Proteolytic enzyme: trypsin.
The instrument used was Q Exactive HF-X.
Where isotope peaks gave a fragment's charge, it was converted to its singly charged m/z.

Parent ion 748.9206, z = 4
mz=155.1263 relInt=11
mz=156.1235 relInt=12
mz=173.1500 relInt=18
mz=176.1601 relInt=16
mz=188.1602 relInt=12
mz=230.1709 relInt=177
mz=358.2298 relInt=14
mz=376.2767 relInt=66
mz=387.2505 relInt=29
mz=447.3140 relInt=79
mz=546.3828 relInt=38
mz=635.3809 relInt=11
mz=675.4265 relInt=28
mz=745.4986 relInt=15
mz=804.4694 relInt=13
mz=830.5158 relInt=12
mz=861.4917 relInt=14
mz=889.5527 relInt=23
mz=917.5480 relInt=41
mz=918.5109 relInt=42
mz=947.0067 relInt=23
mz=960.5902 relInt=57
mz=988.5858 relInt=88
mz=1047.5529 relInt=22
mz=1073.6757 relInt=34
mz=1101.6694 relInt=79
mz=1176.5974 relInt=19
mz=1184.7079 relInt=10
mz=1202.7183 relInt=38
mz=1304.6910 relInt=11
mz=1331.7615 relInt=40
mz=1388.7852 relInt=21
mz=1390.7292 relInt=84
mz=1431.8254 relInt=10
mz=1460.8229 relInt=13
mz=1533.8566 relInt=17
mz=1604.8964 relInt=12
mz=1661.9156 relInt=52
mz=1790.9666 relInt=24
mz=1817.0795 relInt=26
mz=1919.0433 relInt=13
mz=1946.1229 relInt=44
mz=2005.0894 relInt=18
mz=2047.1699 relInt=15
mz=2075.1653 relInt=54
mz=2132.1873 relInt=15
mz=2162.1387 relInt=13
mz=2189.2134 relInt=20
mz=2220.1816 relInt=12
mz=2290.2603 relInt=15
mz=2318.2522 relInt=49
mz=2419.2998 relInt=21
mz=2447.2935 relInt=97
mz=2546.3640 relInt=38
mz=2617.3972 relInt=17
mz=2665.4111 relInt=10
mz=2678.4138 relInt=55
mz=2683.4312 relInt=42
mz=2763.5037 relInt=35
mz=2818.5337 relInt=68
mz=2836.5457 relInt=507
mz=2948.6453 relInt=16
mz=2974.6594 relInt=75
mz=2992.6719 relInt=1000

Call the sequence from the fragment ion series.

A neutral mass of 2991.653 Da follows from the precursor at m/z 748.9206 with charge 4+.

We read the y series from the C-terminus, starting from water plus a proton (19.018):
y1 376.2767: +357.2589 = K(+229.16)
y2 447.3140: +71.0373 = A
y3 546.3828: +99.0688 = V
y4 675.4265: +129.0437 = E
y5 804.4694: +129.0429 = E
y6 861.4917: +57.0223 = G
y7 918.5109: +57.0192 = G
y8 1047.5529: +129.0420 = E
y9 1176.5974: +129.0445 = E
y10 1533.8566: +357.2592 = K(+229.16)
y11 1604.8964: +71.0398 = A
y12 1661.9156: +57.0192 = G
y13 1790.9666: +129.0510 = E
y15 2005.0894: +214.1228 = possibly L/I + T
y(n) 2220.1816: +215.0922 = possibly N + T, or Q + S
The gap from the last y ion to the whole peptide (MH+) is 772.48, which corresponds to an open gap

b series read N-terminus first; origin at a proton (1.007):
b(n) 830.5158: +829.5085 = an open gap
b(n) 917.5480: +87.0322 = S
b(n) 988.5858: +71.0378 = A
b(n) 1101.6694: +113.0836 = L/I
b(n) 1202.7183: +101.0489 = T
b(n) 1331.7615: +129.0432 = E
b(n) 1388.7852: +57.0237 = G
b(n) 1817.0795: +428.2943 = possibly A + K(+229.16)
b(n) 1946.1229: +129.0434 = E
b(n) 2075.1653: +129.0424 = E
b(n) 2132.1873: +57.0220 = G
b(n) 2189.2134: +57.0261 = G
b(n) 2318.2522: +129.0388 = E
b(n) 2447.2935: +129.0413 = E
b(n) 2546.3640: +99.0705 = V
b(n) 2617.3972: +71.0332 = A
From the last b ion to the whole peptide (MH+ - H2O): 357.25 = K(+229.16)

From b 830.5158, y 2220.1816 and the neutral mass: 57.03 = G

Together the steps give [772.48]GSALTEGAK(tmt)EEGGEEVAK(tmt), with each open stretch written as its mass. L stands for leucine or isoleucine, which have the same mass.

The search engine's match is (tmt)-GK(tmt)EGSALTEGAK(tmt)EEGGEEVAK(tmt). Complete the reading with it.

- (tmt)-GK(tmt)E: calculated 772.485, observed 772.48
Whole peptide: calculated 2991.654 Da, measured 2991.653.

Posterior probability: 0.99
Interpreted peaks:
230.1709  tag ion
376.2767  y1
387.2505  b3^2
447.3140  y2
546.3828  y3
675.4265  y4
745.4986  a3
804.4694  y5
830.5158  b4
861.4917  y6
889.5527  a5
917.5480  b5
918.5109  y7
960.5902  a6
988.5858  b6
1047.5529  y8
1073.6757  a7
1101.6694  b7
1176.5974  y9
1184.7079  b8-18
1202.7183  b8
1331.7615  b9
1388.7852  b10
1533.8566  y10
1604.8964  y11
1661.9156  y12
1790.9666  y13
1817.0795  b12
1946.1229  b13
2005.0894  y15
2047.1699  a14
2075.1653  b14
2132.1873  b15
2189.2134  b16
2220.1816  y18
2290.2603  a17
2318.2522  b17
2419.2998  a18
2447.2935  b18
2546.3640  b19
2617.3972  b20
2992.6719  precursor